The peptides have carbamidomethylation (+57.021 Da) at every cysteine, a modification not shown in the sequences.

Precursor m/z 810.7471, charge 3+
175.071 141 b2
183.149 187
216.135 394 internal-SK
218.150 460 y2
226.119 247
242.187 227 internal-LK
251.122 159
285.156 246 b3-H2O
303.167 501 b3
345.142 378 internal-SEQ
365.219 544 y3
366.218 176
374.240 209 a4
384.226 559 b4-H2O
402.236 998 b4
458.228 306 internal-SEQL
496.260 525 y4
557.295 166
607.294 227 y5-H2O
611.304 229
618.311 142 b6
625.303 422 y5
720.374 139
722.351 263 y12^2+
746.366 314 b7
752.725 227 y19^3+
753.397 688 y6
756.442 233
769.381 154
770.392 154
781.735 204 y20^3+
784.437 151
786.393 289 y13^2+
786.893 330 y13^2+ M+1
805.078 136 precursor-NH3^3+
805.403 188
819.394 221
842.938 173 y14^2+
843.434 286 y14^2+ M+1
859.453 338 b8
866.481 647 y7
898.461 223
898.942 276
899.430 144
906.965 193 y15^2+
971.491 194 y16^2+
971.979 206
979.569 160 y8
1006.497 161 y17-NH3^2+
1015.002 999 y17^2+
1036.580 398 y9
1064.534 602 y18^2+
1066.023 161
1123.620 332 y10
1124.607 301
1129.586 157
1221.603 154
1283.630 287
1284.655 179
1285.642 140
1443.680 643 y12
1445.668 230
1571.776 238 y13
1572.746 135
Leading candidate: SSKVSEQLKCCSGILKEMFAK
Match confidence: 0.99
Mods: only the fixed ones
Explained intensity: 74%
Neutral mass: 2429.219 Da

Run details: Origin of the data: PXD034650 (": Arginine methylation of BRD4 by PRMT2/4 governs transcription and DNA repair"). Sample species: Homo sapiens. Sample details: strain: HEK293T; material: Myc-BRD4 immunoprecipitate gel band; genotype: overexpression of Myc-BRD4. Enzyme used for proteolysis: trypsin. For these measurements the instrument was Orbitrap Fusion Lumos and fragmentation was done by HCD.